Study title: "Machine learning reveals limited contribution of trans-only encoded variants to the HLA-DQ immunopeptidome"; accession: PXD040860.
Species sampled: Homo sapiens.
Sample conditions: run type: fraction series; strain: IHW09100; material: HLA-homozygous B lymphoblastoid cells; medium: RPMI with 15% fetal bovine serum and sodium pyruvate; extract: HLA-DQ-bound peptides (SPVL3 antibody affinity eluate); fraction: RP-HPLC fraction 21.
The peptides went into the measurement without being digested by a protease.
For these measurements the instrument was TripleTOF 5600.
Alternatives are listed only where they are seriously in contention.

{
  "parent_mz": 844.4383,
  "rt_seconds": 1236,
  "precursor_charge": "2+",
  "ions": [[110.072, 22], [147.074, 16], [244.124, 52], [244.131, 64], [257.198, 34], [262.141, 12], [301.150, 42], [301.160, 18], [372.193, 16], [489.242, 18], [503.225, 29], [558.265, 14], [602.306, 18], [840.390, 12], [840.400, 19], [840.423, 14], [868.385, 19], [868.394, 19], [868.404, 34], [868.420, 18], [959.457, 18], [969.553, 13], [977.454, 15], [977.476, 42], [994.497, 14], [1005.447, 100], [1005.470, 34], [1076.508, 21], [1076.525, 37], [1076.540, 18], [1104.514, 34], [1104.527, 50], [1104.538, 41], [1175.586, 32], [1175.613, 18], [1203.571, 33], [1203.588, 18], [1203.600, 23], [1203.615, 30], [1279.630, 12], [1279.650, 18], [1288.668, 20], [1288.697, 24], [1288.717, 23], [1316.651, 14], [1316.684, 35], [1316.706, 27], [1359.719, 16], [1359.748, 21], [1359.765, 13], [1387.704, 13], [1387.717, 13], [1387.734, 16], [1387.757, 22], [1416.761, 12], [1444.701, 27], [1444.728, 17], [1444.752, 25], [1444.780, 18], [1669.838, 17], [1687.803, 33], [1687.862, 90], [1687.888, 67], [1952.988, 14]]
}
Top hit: ESNARYFHVVIAGPQ
Assignment confidence: firm
PTMs: none
Matched intensity: 42%
Cleavages seen: 9 of 14
Protein: Ubiquitin-conjugating enzyme E2 N (UBE2N, P61088)
Position in protein: 29-43
Protein's organism: Homo sapiens
Precursor neutral mass: 1686.862 Da
Residues whose order the peaks leave open: E1-R5, Y6-F7
Interpreted peaks: immonium H (110.072), y1+ (147.074), y2+ (244.131), y3+ (301.150), y4+ (372.193), b8++ (503.225), b5+ (558.265), b10++ (602.306), a7+ (840.400), b7+ (868.394), a8+ (977.454), b8+ (1005.447), a9+ (1076.525), b9+ (1104.527), a10+ (1175.586), b10+ (1203.588), a11+ (1288.668), b11+ (1316.684), a12+ (1359.719), b12+ (1387.717), b13+ (1444.728), precursor+ (1687.862)